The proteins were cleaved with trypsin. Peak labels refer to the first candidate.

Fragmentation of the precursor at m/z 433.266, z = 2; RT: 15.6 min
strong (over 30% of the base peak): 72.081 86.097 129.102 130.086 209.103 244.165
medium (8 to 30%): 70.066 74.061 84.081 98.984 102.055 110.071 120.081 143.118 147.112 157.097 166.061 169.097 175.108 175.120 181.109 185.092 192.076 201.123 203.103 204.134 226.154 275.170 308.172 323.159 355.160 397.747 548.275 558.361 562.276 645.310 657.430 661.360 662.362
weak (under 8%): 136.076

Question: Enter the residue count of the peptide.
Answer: The peptide has 9 residues.

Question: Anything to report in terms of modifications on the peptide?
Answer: No, there is none to report.

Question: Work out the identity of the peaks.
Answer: 147.112 y1 +K | 204.134 y2 +G | 275.170 y3 +A | 558.361 y6 +IAV | 657.430 y7 +V | 397.747 y8(2+) +H | 209.103 b2 +AH | 308.172 b3 +V | 129.102 y1-H2O | 130.086 y1-NH3 | 181.109 a2 | 72.081 immonium V | 84.081 immonium K-NH3 | 86.097 immonium L/I | 110.071 immonium H

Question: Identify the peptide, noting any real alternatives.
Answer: AHVIAVAGK
Posterior probability: 0.99
Alternative assignments: none

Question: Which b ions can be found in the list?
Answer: b2 and b3.

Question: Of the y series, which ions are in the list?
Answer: y1, y2, y3, y6, y7 and y8.

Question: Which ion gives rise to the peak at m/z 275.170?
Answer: Ion: y3. m/z: 275.170. Corresponds to the last 3 residues (AGK), charge 1+.